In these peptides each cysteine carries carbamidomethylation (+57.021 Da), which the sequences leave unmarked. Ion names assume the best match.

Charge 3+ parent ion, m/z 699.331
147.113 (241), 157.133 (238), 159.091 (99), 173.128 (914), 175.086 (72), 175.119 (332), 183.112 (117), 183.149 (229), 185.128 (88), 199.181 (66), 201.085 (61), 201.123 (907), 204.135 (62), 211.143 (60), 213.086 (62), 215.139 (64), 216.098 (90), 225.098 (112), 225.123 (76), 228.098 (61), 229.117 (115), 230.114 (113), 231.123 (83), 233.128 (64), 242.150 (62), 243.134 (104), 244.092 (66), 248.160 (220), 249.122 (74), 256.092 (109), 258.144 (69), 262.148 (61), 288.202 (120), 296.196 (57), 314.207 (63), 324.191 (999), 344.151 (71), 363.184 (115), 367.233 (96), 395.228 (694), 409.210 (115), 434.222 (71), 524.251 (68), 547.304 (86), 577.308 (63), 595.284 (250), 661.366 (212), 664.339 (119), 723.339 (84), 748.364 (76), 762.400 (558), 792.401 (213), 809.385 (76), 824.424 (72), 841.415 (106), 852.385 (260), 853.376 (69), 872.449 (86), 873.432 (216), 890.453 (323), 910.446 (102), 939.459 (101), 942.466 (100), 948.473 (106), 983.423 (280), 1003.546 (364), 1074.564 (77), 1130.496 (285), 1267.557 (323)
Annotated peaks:
175.12 → y1+ +R
524.25 → y4+ +SFD
595.28 → y5+ +A
723.34 → y6+ +Q
852.39 → y7+ +E
983.42 → y8+ +M
1130.50 → y9+ +F
1267.56 → y10+ +H
201.12 → b2+ +SL
314.21 → b3+ +L
183.11 → b2-H2O+
296.20 → b3-H2O+
948.47 → b8-H2O+
173.13 → a2+
Shortlist:
- SLLEEEKHFMEQASFDR | 0.99
Elemental formula: C91H138N24O31S; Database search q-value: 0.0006; Protein: NACHT and WD repeat domain-containing protein 2 (Nwd2, Q6P5U7); Location: 792-808; Protein's organism: Mus musculus; Measured neutral mass: 2094.971 Da

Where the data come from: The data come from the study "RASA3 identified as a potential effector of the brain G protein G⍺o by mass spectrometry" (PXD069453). Derived from Mus musculus. Conditions of this sample: material: whole brain lysate immunoprecipitate; treatment: control IgG IP; extract: gel plug in-gel tryptic digest. Cleaved with trypsin. Which instrument? Q Exactive Plus.